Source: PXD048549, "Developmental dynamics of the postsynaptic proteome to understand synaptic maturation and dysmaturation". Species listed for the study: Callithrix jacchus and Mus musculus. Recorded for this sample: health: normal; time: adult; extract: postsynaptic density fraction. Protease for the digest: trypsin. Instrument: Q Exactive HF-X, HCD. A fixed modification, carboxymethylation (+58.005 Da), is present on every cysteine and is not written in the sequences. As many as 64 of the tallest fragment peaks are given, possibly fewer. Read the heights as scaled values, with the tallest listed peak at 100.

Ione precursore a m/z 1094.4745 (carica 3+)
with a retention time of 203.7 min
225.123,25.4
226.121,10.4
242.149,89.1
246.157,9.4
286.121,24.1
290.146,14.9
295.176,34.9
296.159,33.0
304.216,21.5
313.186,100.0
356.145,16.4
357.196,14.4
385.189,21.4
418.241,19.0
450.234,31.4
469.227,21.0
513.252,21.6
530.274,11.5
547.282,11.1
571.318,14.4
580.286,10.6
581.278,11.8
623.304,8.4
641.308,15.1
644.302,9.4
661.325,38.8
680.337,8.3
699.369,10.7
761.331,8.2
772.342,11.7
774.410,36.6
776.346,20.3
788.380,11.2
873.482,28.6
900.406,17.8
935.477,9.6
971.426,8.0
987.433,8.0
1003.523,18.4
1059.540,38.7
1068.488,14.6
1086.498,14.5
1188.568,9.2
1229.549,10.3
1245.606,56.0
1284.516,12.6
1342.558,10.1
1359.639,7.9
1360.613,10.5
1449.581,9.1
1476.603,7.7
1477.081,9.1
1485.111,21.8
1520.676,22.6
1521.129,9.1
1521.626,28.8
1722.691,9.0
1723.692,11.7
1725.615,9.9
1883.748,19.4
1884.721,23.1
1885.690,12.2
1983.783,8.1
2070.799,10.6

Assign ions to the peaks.
y2 = 290.146; y3 = 418.241; y4 = 547.282; y5 = 661.325; y6 = 774.410; y7 = 873.482; y9 = 1059.540; y9^2 = 530.274; y10 = 1188.568; y11 = 1245.606; y11^2 = 623.304; y12 = 1359.639; y12^2 = 680.337; y13 = 1520.676; y16 = 1883.748; y23^2 = 1342.558; y26^2 = 1485.111; b2 = 242.149; b3 = 313.186; y5-NH3 = 644.302; y22-NH3^2 = 1284.516; y26-NH3^2 = 1476.603; b2-NH3 = 225.123; b3-H2O = 295.176; b3-NH3 = 296.159; b5-NH3 = 450.234; b6-H2O = 580.286; b6-NH3 = 581.278; b9-H2O = 935.477; PGM internal = 286.121; PGMV internal = 385.189; PGMVQQ internal = 641.308

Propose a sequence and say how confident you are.
QLAPGMVQQMQSVCSDCNGEGEVINEKDR
Probability: 0.99

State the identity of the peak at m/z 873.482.
What appears at m/z 873.482 is y7, namely the last 7 residues (VINEKDR), charge 1+.

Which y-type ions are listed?
y2, y3, y4, y5, y6, y7, y9, y10, y11, y12, y13, y16, y23 and y26.

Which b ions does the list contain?
b2 and b3.

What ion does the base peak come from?
What appears at m/z 313.186 is b3, namely the first 3 residues (QLA), charge 1+.